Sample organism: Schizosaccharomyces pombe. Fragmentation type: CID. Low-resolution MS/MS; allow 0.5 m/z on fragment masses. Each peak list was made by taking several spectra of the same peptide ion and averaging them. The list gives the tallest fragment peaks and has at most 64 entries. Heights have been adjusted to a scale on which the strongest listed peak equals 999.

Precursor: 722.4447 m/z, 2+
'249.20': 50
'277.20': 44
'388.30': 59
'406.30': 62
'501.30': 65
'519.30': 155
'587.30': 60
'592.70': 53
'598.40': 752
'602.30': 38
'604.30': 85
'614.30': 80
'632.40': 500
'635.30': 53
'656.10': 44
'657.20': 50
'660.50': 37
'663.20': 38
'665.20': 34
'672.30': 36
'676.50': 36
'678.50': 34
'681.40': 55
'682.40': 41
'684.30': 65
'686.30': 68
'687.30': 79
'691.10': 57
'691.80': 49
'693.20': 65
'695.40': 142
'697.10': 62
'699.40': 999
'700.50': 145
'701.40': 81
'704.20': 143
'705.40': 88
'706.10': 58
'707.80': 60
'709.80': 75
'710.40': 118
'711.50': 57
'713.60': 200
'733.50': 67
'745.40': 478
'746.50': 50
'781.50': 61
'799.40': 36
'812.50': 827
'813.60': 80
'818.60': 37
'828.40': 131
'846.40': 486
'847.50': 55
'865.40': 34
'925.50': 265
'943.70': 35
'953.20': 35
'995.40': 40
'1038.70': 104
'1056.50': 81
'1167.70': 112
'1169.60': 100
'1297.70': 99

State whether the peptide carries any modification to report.
None.

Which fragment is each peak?
- y3, 388.30
- y5, 598.40
- y6, 699.40
- y7, 812.50
- y9, 1038.70
- y10, 1167.70
- b2, 277.20
- b3, 406.30
- b4, 519.30
- b5, 632.40
- b6, 745.40
- b7, 846.40
- b9, 1056.50
- b10, 1169.60
- b11, 1297.70
- y6-H2O, 681.40
- b5-H2O, 614.30
- b7-H2O, 828.40
- a2, 249.20
- a5, 604.30
- y8 or b8-H2O, 925.50
- precursor-H2O++, 713.60
- y6 13C, 700.50
- b6 13C, 746.50
- y7 13C, 813.60
- b7 13C, 847.50

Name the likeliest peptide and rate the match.
1. YIELLITPLLQK (prob. 0.99)

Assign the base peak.
The peak at m/z 699.40 is y6: the last 6 residues (TPLLQK), charge 1+.

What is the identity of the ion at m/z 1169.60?
The peak at m/z 1169.60 is the ion b10, which here means the first 10 residues (YIELLITPLL), charge 1+.